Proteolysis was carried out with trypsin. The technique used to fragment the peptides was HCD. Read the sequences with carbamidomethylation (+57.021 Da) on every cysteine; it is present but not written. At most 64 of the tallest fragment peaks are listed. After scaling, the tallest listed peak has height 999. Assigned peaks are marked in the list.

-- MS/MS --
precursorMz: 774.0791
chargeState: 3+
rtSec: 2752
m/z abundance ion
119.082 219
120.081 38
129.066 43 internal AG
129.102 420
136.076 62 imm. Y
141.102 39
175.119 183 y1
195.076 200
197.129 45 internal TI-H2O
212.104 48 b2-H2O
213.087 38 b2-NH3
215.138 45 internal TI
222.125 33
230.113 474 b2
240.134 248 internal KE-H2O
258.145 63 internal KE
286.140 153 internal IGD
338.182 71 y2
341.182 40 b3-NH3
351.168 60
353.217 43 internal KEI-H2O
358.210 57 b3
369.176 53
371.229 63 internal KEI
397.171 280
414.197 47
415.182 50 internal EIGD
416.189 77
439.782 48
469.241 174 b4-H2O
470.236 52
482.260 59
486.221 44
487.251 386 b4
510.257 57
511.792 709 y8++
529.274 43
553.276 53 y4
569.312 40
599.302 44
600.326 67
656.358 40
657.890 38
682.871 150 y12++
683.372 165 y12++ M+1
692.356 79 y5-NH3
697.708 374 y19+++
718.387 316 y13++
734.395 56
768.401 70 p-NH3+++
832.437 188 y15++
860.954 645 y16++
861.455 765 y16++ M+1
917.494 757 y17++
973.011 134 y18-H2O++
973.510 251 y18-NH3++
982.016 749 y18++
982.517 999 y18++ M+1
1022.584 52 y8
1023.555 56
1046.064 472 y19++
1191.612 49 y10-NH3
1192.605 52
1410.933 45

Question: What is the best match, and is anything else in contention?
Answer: TQKEIGDIAGVADVTIRQSYR [0.99]